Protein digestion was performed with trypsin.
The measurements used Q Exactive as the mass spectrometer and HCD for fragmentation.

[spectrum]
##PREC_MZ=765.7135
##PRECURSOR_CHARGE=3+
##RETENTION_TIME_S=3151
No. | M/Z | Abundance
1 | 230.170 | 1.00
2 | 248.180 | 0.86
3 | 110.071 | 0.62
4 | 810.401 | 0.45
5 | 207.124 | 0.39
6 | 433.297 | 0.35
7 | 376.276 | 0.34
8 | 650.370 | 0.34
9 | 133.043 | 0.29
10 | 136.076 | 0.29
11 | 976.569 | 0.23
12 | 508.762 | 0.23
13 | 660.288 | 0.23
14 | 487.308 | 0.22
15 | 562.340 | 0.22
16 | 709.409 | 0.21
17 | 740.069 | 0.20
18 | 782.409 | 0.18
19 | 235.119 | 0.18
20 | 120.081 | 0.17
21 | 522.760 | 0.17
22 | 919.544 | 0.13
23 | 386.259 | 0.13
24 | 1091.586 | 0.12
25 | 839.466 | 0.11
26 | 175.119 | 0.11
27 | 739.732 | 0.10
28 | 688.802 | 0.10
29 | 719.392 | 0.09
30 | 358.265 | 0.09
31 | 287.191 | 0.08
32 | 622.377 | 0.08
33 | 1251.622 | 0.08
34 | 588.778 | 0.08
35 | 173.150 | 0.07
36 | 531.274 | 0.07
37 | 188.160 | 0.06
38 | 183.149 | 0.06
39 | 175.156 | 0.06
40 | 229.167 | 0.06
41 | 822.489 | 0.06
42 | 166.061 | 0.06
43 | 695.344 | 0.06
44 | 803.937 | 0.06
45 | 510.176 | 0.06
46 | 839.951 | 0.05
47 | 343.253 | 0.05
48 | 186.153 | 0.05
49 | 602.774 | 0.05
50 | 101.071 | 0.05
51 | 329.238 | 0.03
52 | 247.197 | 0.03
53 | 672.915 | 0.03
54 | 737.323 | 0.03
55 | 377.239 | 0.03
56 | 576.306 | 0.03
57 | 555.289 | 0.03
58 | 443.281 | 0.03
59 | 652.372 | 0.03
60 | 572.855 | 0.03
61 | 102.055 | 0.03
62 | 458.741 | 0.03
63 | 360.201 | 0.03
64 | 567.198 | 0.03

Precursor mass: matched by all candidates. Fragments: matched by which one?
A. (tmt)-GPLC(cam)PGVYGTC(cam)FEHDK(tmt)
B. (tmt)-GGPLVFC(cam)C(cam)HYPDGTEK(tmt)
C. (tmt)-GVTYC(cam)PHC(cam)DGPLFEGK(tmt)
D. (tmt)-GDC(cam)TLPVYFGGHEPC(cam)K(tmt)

C ((tmt)-GVTYC(cam)PHC(cam)DGPLFEGK(tmt)). Counting the matched b and y ions gives 2 for A, 2 for B, 19 for C and 2 for D.

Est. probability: 99%
Explained peaks:
376.28,y_1
433.30,y_2
562.34,y_3
709.41,y_4
822.49,y_5
919.54,y_6
976.57,y_7
1091.59,y_8
1251.62,y_9
287.19,b_1
386.26,b_2
487.31,b_3
650.37,b_4
810.40,b_5
522.76,b_7 2+
602.77,b_8 2+
660.29,b_9 2+
688.80,b_10 2+
737.32,b_11 2+
358.27,a_2
622.38,a_4
782.41,a_5
207.12,int. PH-CO
235.12,int. PH
510.18,int. PHC(cam)D
567.20,int. PHC(cam)DG
102.06,immonium E
110.07,immonium H
120.08,immonium F
133.04,immonium C(cam)
136.08,immonium Y
230.17,cleaved tag